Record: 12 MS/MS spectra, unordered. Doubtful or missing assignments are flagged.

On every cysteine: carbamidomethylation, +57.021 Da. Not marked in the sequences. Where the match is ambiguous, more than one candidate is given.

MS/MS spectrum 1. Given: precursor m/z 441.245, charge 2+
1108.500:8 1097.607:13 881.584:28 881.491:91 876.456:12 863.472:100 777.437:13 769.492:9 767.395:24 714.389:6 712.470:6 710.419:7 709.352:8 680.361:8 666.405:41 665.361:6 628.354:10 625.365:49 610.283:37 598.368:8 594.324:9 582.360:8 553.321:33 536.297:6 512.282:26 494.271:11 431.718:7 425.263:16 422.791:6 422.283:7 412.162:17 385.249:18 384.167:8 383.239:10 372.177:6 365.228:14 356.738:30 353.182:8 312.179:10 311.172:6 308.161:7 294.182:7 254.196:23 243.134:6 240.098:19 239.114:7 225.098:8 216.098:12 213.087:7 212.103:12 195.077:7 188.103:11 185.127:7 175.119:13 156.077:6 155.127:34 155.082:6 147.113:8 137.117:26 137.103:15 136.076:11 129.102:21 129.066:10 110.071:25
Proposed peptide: QQLEEVK(+8) (prob. 0.99)
Formula: C31[13C]6H64N8[15N]2O14
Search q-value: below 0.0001
Interpreted peaks:
625.365 y5
610.283 b5-H2O
155.127 y1
512.282 y4
137.117 y1-H2O
254.196 y2
240.098 b2-NH3
365.228 y3-H2O
494.271 y4-H2O
383.239 y3
353.182 b3-NH3
709.352 b6-H2O
239.114 b2-H2O
372.177 internal-LEE

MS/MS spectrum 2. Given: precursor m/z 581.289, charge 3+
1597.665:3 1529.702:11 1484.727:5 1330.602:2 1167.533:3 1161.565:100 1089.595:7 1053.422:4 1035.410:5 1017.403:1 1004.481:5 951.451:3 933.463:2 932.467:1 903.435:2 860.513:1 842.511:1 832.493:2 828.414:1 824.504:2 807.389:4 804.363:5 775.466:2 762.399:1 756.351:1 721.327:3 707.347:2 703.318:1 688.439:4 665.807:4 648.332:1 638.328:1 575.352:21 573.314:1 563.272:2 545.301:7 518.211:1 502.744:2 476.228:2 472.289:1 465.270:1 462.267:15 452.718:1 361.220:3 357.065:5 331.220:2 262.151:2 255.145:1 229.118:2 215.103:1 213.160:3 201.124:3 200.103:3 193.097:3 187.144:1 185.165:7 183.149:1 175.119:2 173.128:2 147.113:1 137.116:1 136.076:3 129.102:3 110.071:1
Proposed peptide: VLAQYYTVTDEHHR(+10) (prob. 0.99)
Formula: C71[13C]6H114N18[15N]4O24
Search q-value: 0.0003
Interpreted peaks:
1529.702 y12
185.165 a2
1004.481 y8
804.363 y6
665.807 y10²⁺
213.160 b2
721.327 y11-NH3²⁺
1167.533 y9
136.076 imm(Y)
1330.602 y10
903.435 y7
502.744 y8²⁺
110.071 imm(H)
703.318 y5
756.351 y12-H2O²⁺

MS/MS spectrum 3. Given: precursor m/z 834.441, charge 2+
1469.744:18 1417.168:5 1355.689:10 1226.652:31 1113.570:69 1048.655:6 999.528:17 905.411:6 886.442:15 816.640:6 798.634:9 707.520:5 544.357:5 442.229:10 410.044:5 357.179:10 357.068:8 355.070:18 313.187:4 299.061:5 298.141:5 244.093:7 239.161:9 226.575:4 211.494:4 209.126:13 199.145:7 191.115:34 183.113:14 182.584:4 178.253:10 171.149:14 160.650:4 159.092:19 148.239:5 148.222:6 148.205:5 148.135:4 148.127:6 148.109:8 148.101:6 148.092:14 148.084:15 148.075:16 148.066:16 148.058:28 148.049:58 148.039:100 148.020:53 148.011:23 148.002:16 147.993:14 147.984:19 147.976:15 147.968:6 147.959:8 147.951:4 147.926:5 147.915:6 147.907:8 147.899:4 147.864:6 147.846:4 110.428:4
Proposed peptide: VVNEINIEDLCLTK(+8) (prob. 0.85) or something unlisted (prob. 0.15)
Formula: C65[13C]6H122N16[15N]2O25S
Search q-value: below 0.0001
Interpreted peaks:
1113.570 y9
1226.652 y10
1469.744 y12
999.528 y8
886.442 y7
171.149 a2
1355.689 y11
357.179 internal-NEI
442.229 b4
199.145 b2
313.187 b3

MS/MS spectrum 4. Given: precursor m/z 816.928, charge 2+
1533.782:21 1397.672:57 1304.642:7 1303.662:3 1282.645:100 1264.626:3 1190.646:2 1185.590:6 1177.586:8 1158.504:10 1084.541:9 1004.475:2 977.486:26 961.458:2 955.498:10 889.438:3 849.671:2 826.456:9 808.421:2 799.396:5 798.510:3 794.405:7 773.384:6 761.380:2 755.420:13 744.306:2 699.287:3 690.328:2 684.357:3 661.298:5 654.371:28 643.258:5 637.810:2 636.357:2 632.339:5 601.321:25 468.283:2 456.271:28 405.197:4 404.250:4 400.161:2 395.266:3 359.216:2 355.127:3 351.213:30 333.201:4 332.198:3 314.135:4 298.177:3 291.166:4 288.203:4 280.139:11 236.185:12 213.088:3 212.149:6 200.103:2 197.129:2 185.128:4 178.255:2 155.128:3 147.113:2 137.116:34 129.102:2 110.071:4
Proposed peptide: VK(+8)DPTEEATPTPFGK(+8) (prob. 0.99)
Formula: C60[13C]12H113N13[15N]4O25
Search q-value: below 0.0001
Interpreted peaks:
1282.645 y12
1397.672 y13
137.116 y1-H2O
351.213 b3
654.371 y6
456.271 y4
1533.782 y14
755.420 y7
236.185 b2
955.498 y9
1084.541 y10
826.456 y8
1177.586 b11
1185.590 y11
212.149 y2
314.135 internal-DPT
333.201 b3-H2O
1264.626 y12-H2O
155.128 y1
213.088 internal-DP
636.357 y6-H2O
690.328 y13-H2O²⁺
808.421 prec-NH3²⁺
359.216 y3

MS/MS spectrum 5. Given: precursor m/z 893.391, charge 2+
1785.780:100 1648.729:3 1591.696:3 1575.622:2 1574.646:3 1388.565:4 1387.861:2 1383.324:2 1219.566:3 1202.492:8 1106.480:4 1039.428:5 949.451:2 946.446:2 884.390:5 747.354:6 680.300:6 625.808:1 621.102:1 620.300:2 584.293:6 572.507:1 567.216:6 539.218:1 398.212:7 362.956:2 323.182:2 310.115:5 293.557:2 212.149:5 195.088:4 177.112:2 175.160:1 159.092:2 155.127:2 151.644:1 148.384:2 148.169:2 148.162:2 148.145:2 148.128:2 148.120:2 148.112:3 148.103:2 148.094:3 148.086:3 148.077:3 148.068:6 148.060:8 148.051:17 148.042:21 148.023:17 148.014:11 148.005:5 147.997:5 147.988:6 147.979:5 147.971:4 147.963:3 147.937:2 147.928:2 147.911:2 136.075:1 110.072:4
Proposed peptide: HGDQEICAQYWGEGK(+8) (prob. 0.99)
Formula: C70[13C]6H108N20[15N]2O26S
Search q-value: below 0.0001
Interpreted peaks:
1785.780 prec
1202.492 b10
398.212 y4
747.354 y6
584.293 y5
680.300 b6
567.216 b5
212.149 y2
884.390 prec-H2O²⁺
310.115 b3
1039.428 b9
1388.565 b11
195.088 b2
1106.480 y9
110.072 imm(H)
1219.566 y10
1591.696 y13
1574.646 b13
1648.729 y14
946.446 y8
159.092 imm(W)
323.182 y3-H2O
155.127 y1
539.218 a5
136.075 imm(Y)

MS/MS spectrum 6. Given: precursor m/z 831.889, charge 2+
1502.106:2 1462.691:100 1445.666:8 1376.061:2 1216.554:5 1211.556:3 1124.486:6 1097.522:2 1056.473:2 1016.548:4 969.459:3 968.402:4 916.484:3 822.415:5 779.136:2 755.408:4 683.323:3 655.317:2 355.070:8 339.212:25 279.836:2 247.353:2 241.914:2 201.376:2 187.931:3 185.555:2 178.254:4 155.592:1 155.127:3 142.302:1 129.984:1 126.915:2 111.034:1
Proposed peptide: EAPGPNGATEEDGVPSK(+8) (prob. 0.90)
Formula: C62[13C]6H107N17[15N]2O29
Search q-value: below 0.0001
Interpreted peaks:
1462.691 y15
339.212 y3
1445.666 y15-NH3
969.459 y9
683.323 y14²⁺
155.127 y1
1211.556 y12
1097.522 y11

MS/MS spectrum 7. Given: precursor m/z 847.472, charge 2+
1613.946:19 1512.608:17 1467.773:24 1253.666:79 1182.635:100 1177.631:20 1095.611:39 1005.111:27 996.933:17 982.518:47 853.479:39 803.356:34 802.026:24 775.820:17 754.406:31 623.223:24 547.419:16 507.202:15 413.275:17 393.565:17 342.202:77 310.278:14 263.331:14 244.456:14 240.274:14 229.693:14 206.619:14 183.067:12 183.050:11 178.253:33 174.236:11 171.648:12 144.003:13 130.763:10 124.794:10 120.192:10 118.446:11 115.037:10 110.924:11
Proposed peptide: ILDVASLEVLNEVNR(+10) (prob. 0.99)
Formula: C67[13C]6H126N16[15N]4O25
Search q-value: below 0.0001
Interpreted peaks:
1182.635 y10
1253.666 y11
342.202 b3
982.518 y8
853.479 y7
1095.611 y9
754.406 y6
1467.773 y13

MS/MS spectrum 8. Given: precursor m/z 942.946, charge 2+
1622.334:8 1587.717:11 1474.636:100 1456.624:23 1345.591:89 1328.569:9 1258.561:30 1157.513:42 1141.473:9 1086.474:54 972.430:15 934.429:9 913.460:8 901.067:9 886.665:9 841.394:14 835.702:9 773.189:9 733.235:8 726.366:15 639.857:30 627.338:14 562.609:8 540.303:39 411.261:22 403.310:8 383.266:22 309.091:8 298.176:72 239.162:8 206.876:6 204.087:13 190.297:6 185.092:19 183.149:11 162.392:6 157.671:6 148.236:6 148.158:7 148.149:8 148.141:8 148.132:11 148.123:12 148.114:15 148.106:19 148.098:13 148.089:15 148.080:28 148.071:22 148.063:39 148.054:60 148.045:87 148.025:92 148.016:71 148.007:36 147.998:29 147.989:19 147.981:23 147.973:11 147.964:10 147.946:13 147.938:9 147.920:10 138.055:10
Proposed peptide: SPLIESTANMDNNQSQK(+8) (prob. 0.99)
Formula: C69[13C]6H125N21[15N]2O31S
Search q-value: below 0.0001
Interpreted peaks:
1474.636 y13
1345.591 y12
298.176 b3
1086.474 y9
1157.513 y10
540.303 b5
1258.561 y11
1456.624 y13-H2O
411.261 b4
383.266 a4
185.092 b2
972.430 y8
726.366 y6
627.338 b6
841.394 y7
1587.717 y14
1328.569 y12-NH3
934.429 prec-NH3²⁺
913.460 b9

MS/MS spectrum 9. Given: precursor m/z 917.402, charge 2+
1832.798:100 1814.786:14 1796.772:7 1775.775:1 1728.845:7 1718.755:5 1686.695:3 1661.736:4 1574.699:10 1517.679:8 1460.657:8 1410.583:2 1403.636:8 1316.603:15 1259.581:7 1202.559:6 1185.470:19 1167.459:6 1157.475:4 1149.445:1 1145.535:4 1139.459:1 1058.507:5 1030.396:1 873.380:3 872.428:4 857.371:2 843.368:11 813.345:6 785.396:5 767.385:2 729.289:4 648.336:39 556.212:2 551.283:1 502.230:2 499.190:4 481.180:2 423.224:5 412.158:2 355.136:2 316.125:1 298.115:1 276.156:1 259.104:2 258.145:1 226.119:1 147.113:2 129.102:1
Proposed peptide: NM(ox)KEYEVDNDGVFEK via the M+1 peak (prob. 0.45) or something unlisted (prob. 0.55)
Interpreted peaks:
1832.798 prec
423.224 y3
1718.755 y14
1686.695 b14
1410.583 b12
147.113 y1
276.156 y2
1139.459 b9
258.145 y2-H2O
129.102 y1-H2O

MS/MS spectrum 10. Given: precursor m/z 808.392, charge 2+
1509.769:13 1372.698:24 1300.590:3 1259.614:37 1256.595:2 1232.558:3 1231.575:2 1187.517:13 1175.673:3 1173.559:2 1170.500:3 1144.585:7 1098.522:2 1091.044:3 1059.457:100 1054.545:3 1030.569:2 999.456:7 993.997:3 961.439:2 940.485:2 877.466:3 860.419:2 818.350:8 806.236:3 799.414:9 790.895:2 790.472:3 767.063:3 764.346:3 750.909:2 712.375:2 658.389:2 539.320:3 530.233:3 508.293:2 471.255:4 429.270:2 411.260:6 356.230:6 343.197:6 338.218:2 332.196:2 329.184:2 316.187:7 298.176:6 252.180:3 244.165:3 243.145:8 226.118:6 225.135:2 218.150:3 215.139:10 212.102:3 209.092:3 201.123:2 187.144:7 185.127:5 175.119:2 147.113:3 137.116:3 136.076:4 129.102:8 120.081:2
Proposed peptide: TITLQPGSPCNDFR(+10) (prob. 0.99)
Formula: C62[13C]6H108N16[15N]4O23S
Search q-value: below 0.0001
Interpreted peaks:
1059.457 y9
1187.517 y10
215.139 b2
818.350 y6
316.187 b3
187.144 a2
226.118 internal-QP
298.176 b3-H2O
343.197 internal-TLQ
411.260 b4-H2O
185.127 y1
530.233 y9²⁺
1300.590 y11
539.320 b5-H2O
120.081 imm(F)
429.270 b4
332.196 y2

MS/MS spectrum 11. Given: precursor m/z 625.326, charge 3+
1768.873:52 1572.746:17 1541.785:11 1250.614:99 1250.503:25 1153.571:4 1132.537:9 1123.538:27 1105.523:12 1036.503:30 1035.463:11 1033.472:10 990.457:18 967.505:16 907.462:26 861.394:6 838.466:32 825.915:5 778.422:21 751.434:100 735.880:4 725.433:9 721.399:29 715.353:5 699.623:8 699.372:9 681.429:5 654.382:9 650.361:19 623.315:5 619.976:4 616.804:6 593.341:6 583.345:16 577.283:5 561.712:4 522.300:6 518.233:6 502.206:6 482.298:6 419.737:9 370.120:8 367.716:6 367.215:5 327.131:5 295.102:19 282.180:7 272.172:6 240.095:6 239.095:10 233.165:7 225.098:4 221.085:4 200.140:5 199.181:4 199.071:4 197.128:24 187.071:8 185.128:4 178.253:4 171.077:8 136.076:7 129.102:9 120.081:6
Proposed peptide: R(+10)GLGAGAGAGEESPATSLPR(+10) (prob. 0.99)
Formula: C64[13C]12H128N18[15N]8O28
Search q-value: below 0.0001
Interpreted peaks:
751.434 y7
838.466 y8
1036.503 b12
721.399 b9
1123.538 b13
907.462 b11
778.422 b10
650.361 b8
583.345 y5
967.505 y9
1105.523 b13-H2O
654.382 y6
419.737 y8²⁺
187.071 internal-GE
282.180 y2
593.341 b7
522.300 b6
482.298 y4
367.215 y7-H2O²⁺
577.283 y11²⁺
825.915 y18²⁺
185.128 y1
1153.571 y11

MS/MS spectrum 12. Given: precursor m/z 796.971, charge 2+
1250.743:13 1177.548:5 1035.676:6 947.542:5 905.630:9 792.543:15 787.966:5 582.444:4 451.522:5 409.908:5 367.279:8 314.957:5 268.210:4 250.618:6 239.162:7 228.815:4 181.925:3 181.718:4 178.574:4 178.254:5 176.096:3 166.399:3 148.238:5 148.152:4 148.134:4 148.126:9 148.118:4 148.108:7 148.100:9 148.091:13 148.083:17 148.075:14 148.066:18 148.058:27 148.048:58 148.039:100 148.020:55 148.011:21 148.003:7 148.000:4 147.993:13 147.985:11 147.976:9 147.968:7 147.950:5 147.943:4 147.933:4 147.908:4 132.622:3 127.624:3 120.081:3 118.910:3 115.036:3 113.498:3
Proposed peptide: LTQTDELGALLAVLK(+8) (prob. 0.70) or something unlisted (prob. 0.30)
Interpreted peaks:
792.543 y8
1250.743 y12
905.630 y9
367.279 y3
787.966 prec-H2O²⁺
268.210 y2

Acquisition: The sample derives from Homo sapiens. enzyme=trypsin. Instrument for these spectra: Orbitrap Fusion Lumos. Processing: isotope clusters collapsed and converted to charge 1; other peaks left as measured.